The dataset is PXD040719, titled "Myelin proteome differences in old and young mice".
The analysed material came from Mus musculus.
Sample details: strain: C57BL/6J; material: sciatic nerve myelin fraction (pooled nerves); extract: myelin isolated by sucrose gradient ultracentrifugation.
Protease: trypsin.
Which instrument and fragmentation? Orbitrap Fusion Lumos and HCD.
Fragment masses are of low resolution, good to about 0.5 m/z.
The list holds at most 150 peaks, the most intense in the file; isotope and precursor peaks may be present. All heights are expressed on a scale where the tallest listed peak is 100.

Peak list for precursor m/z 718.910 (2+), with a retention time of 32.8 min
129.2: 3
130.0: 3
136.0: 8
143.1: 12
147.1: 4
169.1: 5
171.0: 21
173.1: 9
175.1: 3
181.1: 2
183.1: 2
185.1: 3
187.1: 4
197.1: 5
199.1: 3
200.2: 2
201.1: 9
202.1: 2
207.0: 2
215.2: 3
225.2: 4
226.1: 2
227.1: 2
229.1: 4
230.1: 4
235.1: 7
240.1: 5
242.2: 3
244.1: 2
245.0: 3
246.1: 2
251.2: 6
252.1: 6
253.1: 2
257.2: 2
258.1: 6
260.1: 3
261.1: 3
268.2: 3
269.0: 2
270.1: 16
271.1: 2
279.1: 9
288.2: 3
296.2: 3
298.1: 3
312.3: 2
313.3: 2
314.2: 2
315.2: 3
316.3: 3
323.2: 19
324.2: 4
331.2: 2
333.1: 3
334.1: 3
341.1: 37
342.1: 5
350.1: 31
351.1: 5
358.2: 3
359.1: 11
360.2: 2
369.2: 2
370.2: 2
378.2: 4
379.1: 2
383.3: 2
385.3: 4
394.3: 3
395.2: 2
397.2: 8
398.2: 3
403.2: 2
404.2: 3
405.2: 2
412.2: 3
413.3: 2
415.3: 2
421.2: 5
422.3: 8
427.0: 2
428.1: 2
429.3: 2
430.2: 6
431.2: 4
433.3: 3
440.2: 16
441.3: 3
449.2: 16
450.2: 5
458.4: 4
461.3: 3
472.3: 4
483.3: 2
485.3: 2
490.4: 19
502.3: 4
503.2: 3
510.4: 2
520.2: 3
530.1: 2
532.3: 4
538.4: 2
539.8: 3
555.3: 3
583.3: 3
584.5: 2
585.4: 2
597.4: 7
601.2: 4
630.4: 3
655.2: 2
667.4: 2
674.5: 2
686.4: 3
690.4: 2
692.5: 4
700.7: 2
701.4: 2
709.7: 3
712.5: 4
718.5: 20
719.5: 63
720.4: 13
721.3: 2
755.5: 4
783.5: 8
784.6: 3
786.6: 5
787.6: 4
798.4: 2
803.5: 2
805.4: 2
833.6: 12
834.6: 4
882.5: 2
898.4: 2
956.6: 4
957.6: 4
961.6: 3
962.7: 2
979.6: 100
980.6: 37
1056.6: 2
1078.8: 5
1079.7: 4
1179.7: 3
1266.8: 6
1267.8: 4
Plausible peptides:
* AVSTVPVADSLHLK 0.99
Mods: none
Chemical formula: C64H109N17O20
Matched intensity: 39%
Cleavages seen: 11 of 13
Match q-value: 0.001
Protein: N(G),N(G)-dimethylarginine dimethylaminohydrolase 1 (Ddah1, Q9CWS0)
Location: 162-175
Organism: Mus musculus
Observed mass: 1435.805 Da
Peptide ends: one end was not made by the enzyme
Stretches of unproven order: A1-V2, H12-L13
Explained peaks:
y9+ 979.6
b4-H2O+ 341.1
y9+ isotope 980.6
b2+ 171.0
y9++ 490.4
b5-H2O+ 440.2
a2+ 143.1
b4+ 359.1
y3+ 397.2
y7+ 783.5
y5+ 597.4
b3+ 258.1
y12+ 1266.8
a5+ 430.2
b3-H2O+ 240.1
b5+ 458.4
y6+ 712.5
y12+ isotope 1267.8
y1+ 147.1
y2-H2O+ 242.2
b5-H2O+ isotope 441.3
y11+ 1179.7
y7+ isotope 784.6
y1-H2O+ 129.2
b6+ 555.3
y9-H2O+ 961.6
y3+ isotope 398.2
b4+ isotope 360.2
y8+ 882.5
y4+ 510.4
a4+ 331.2